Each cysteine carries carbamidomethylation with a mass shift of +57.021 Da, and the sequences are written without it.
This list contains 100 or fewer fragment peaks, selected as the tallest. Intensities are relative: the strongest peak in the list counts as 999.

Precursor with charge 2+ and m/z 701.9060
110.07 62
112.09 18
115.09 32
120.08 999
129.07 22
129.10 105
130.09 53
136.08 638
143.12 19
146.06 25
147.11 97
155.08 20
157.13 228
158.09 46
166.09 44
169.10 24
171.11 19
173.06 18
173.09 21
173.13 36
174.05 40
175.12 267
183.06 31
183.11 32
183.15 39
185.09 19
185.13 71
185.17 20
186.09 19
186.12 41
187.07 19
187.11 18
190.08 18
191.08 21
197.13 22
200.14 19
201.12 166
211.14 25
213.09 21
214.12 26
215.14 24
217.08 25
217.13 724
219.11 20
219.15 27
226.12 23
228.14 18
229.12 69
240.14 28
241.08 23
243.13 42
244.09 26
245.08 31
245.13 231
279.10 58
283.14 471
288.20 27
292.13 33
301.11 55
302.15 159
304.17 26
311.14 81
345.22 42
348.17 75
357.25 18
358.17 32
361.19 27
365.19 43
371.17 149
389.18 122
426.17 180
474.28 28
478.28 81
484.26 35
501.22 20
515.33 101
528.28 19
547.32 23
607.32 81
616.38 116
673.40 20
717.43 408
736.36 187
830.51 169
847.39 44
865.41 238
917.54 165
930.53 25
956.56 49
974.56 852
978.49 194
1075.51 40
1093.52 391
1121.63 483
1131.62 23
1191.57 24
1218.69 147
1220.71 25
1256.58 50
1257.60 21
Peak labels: 112.09 is imm. R-NH3; 120.08 is imm. F; 157.13 is a2; 158.09 is y1-NH3; 175.12 is y1; 185.13 is b2; 228.14 is GLG internal; 288.20 is y2; 292.13 is FGS internal; 302.15 is PFG internal; 345.22 is y3; 389.18 is PFGS internal; 515.33 is y5; 616.38 is y6; 717.43 is y7; 830.51 is y8; 917.54 is y9; 956.56 is y10-H2O; 974.56 is y10; 1121.63 is y11; 1218.69 is y12
Sequence: AIPFGSITTGLGIR [secure]
Modified residues: none
Molecular formula: C64H107N17O18
Calculated mass: 1401.7980 Da
Mass error: -0.4 ppm
Backbone bonds with an ion: 11 of 13
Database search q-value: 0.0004
Protein: Speckle targeted PIP5K1A-regulated poly(A) polymerase isoform X1 (LOC118267519, A0A9R0DN65)
Observed mass: 1401.797 Da
Order not shown by the fragments: A1-I2, G10-L11

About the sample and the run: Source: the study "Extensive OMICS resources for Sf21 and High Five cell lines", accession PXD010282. The study's record names Spodoptera frugiperda and Trichoplusia ni. The sample: strain: Sf21; material: cells; extract: tryptic peptides, high pH reversed-phase prefractionated; method: MaxQuant Andromeda peak list, HCD FTMS. enzyme=trypsin. Peaks come from MaxQuant's processed lists, in which most multiply charged fragments are given as 1+.